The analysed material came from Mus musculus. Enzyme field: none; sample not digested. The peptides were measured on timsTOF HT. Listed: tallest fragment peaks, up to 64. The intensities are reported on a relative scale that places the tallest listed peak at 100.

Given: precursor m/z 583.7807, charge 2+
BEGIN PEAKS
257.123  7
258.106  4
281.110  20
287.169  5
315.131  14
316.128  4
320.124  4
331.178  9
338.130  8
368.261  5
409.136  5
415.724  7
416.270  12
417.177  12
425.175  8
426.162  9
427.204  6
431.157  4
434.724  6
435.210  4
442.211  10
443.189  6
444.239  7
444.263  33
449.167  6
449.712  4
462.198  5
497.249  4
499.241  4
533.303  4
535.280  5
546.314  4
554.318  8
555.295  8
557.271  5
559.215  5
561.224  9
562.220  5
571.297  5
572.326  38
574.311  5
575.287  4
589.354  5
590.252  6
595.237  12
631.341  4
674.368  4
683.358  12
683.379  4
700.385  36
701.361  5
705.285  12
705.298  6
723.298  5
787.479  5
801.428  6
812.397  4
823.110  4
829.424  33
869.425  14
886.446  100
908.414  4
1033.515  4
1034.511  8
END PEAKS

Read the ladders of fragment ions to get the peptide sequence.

The uncharged mass of the precursor at m/z 583.7807 (2+) is 1165.547 Da.

y ladder as read from the C-terminus, with water plus a proton (19.018) as the base:
y2 281.110: +262.092 = possibly D + F, or M + M (order not shown)
y3 338.130: +57.020 = G
y5 595.237: +257.107 = possibly A + W, or E + Q (order not shown)
y6 723.298: +128.061 = Q
Delta (MH+ - last y): 443.26 = an unread stretch

b ions, from the N-terminus, starting at a proton (1.007):
b? 331.178: +330.171 = an unread stretch
b? 444.263: +113.085 = L/I
b? 572.326: +128.063 = Q
b? 700.385: +128.059 = Q
b? 829.424: +129.039 = E
b? 886.446: +57.022 = G
b? 1033.515: +147.069 = F
The gap from the last b ion to the whole peptide (MH+, less water) is 115.03, which corresponds to D

These steps get as far as <gap 330.171>LQQEGFD, leaving the gaps open. Any L could be I.

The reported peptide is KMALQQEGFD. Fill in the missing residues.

KMA weighs 330.173, for the gap of 330.171.
Total: 1165.544 Da calculated, 1165.547 Da from the precursor.

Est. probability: 0.99
Fragment ions:
internal-QQ 257.123
internal-QE 258.106
y2 281.110
internal-QEG 315.131
y3-H2O 320.124
b3 331.178
y3 338.130
a4 416.270
b8-H2O²⁺ 434.724
b8-NH3²⁺ 435.210
internal-QQEG 443.189
b4 444.263
y4-H2O 449.167
internal-QEGF 462.198
b5-H2O 554.318
b5-NH3 555.295
b5 572.326
y5 595.237
b6-NH3 683.358
b6 700.385
y6-H2O 705.285
y6 723.298
a7 801.428
b7-NH3 812.397
b7 829.424
b8-NH3 869.425
b8 886.446
b9 1033.515